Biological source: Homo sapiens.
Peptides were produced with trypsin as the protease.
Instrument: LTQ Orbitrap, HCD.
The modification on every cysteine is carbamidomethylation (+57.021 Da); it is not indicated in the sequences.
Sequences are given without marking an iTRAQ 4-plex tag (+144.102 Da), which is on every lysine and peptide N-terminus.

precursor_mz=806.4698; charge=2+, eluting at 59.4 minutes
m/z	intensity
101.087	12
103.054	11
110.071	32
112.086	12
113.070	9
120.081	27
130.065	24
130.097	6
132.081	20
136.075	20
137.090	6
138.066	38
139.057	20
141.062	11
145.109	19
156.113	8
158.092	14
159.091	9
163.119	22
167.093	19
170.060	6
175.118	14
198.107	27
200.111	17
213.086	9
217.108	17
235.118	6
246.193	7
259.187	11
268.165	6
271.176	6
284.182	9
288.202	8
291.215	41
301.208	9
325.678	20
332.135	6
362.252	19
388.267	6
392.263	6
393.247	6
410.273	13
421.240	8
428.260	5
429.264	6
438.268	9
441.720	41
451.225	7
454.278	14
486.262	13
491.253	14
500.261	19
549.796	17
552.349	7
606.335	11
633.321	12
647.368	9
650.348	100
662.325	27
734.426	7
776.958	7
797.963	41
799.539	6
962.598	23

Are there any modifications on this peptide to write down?
Modifications to report: none.

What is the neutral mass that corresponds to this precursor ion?
(m/z − 1.00728) × 2 = 1610.925 Da.

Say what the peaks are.
- 175.12: y1 +R
- 288.20: y2 +L
- 799.54: y7
- 962.60: y8 +Y
- 301.21: b1 +R
- 438.27: b2 +H
- 650.35: b4 +PD
- 500.26: b7++ +YSV
- 549.80: b8++ +V
- 606.34: b9++ +L
- 158.09: y1-NH3
- 271.18: y2-NH3
- 647.37: y11-H2O++
- 421.24: b2-NH3
- 633.32: b4-NH3
- 441.72: b6-H2O++
- 491.25: b7-H2O++
- 410.27: a2
- 797.96: precursor-NH3++
- 213.09: internal PD
- 235.12: internal HP
- 110.07: imm(H)
- 112.09: imm(R-NH3)
- 136.08: imm(Y)
- 145.11: cleaved tag

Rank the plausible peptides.
  RHPDYSVVLLLR	0.99

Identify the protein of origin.
Albumin (ALB, P02768), residues 361 to 372.

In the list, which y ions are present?
y1, y2, y7 and y8.